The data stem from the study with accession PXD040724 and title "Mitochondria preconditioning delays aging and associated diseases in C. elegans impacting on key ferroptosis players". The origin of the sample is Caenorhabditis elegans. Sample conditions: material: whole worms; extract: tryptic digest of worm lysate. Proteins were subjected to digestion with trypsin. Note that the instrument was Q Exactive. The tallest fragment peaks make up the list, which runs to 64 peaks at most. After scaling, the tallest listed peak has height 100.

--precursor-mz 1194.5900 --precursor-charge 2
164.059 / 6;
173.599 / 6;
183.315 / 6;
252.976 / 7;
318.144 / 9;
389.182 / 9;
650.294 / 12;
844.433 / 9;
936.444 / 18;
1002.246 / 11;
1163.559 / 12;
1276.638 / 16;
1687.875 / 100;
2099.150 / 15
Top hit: TFSAYMPSQVLQVGELMTTER 0.60; or something else 0.40
Observed mass: 2387.165 Da
Labelled peaks: 318.144 = b3-H2O; 389.182 = b4-H2O; 844.433 = y15++; 936.444 = y8; 1163.559 = y10; 1276.638 = y11; 1687.875 = y15